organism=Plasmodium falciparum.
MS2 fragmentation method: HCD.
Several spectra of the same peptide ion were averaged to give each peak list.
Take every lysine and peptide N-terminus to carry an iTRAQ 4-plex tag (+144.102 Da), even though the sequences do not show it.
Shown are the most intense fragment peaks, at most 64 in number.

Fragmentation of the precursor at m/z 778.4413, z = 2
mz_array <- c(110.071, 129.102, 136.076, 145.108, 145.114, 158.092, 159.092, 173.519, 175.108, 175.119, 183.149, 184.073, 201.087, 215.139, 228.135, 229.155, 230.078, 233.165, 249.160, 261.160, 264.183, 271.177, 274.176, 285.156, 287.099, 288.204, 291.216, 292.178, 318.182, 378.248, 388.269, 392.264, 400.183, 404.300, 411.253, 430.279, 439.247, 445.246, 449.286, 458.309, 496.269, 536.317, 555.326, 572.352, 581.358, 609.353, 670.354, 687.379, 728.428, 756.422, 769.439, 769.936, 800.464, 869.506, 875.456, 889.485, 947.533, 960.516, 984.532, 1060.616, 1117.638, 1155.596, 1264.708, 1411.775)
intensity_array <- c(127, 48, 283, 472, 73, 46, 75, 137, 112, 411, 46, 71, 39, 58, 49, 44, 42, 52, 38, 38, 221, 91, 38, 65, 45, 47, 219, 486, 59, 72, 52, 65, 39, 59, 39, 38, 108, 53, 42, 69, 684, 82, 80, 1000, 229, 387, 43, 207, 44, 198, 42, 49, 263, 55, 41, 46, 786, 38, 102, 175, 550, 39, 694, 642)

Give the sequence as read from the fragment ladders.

Taking the precursor at m/z 778.4413 with its charge of 2+, we get a neutral mass of 1554.868 Da.

y series from the C-terminal end, starting value H2O + H+ (19.018):
y1 175.119: +156.101 = R
y2 288.204: +113.085 = L/I
y4 458.309: +170.105 = a gap (could be A + V, or G + L/I, in either order)
y5 572.352: +114.043 = N
y6 687.379: +115.027 = D
y7 800.464: +113.085 = L/I
y8 947.533: +147.069 = F
y9 1060.616: +113.083 = L/I
y10 1117.638: +57.022 = G
y11 1264.708: +147.070 = F
Taking the last y ion from MH+ leaves 291.17 = F with the terminal +144.10

b series (read from the N-terminus; start 1.007, a proton):
b1 292.178: +291.171 = F with the terminal +144.10
b2 439.247: +147.069 = F
b3 496.269: +57.022 = G
b4 609.353: +113.084 = L/I
b5 756.422: +147.069 = F
b6 869.506: +113.084 = L/I
b7 984.532: +115.026 = D
b9 1155.596: +171.064 = a gap (could be G + N, in either order)
From: last b ion; to: whole peptide (MH+ - H2O); difference: 382.27 = an open gap

Joining the ladders at b 1155.596 and y 458.309: 57.02 = G
Joining the ladders at b 1155.596 and y 288.204: 113.08 = L/I

With a calculated mass of 1554.868 Da, FFGIFIDNGLLR is the matched peptide. The ladders do not distinguish L from I.

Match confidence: 99%
Annotated peaks:
145.11 cleaved tag
158.09 y1-NH3
175.12 y1
230.08 internal-DN
233.17 internal-IF-CO
261.16 internal-IF
264.18 a1
271.18 y2-NH3
285.16 internal-NGL
287.10 internal-DNG
288.20 y2
292.18 b1
318.18 internal-FGI
400.18 internal-IDNG
411.25 a2
439.25 b2
458.31 y4
496.27 b3
555.33 y5-NH3
572.35 y5
581.36 a4
609.35 b4
670.35 y6-NH3
687.38 y6
728.43 a5
756.42 b5
769.44 p-H2O 2+
769.94 p-NH3 2+
800.46 y7
869.51 b6
947.53 y8
984.53 b7
1060.62 y9
1117.64 y10
1155.60 b9
1264.71 y11